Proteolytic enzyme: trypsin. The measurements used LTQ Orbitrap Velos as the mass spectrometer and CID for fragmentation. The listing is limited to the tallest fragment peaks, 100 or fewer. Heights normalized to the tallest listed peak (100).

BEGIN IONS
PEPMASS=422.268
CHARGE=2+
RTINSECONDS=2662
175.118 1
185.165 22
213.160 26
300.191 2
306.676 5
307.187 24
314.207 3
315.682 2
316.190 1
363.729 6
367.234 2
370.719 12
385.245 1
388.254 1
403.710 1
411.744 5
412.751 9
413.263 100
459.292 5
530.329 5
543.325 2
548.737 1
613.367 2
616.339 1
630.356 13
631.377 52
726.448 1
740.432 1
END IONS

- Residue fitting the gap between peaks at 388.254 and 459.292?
  gap=71.038; residue=alanine (A); residue mass=71.037

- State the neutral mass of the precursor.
  It comes to 842.521 Da, via (m/z − 1.00728) × 2.

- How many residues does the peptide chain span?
  The peptide has 8 residues.

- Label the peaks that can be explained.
  y3+ +QLK (388.25), y4+ +A (459.29), y5+ +A (530.33), y6+ +T (631.38), y6++ (316.19), b2+ +VL (213.16), b3+ +T (314.21), b4+ +A (385.25), y6-H2O+ (613.37), y6-H2O++ (307.19), y7-H2O+ (726.45), y7-H2O++ (363.73), b4-H2O+ (367.23), a2+ (185.17), prec-H2O++ (413.26)

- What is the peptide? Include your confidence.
  VLTAAQLK (98%)

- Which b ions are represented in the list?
  b2, b3 and b4.

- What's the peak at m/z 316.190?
  m/z 316.190, ion y6++, the last 6 residues (TAAQLK), charge 2+.

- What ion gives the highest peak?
  At m/z 413.263 the ion is prec-H2O++, which denotes the whole peptide after loss of water.

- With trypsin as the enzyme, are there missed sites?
  Missed cleavages: none.